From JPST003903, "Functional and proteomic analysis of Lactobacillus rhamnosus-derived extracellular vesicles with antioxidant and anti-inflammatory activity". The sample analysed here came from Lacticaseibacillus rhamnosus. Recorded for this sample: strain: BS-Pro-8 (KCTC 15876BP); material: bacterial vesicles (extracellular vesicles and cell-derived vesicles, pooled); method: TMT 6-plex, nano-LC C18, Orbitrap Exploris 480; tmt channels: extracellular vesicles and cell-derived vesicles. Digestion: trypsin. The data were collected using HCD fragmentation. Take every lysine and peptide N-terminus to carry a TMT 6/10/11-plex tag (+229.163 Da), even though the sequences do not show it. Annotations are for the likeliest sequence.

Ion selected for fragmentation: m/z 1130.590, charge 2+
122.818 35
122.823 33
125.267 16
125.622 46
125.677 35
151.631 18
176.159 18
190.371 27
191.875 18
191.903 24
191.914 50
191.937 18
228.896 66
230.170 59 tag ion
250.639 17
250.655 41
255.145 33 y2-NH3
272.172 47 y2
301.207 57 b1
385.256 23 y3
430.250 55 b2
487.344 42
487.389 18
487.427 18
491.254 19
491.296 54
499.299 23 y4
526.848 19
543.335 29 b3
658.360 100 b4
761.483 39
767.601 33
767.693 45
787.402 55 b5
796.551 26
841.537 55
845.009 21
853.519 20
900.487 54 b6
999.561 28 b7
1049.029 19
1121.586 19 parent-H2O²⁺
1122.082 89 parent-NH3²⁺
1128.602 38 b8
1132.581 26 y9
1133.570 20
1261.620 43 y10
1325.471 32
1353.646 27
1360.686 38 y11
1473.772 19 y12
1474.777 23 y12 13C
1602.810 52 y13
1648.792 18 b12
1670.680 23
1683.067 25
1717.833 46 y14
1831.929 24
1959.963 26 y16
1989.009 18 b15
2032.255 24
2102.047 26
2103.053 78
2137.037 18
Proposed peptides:
* AELDEIVENEYNLNIPR (0.99)
Mods: only the fixed ones | Share of listed intensity explained: 46% | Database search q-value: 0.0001 | Source protein: site-specific DNA-methyltransferase (adenine-specific) (BWR10_10020, A0AAX0JZ31) | Taxon: Lacticaseibacillus rhamnosus | Neutral mass: 2259.165 Da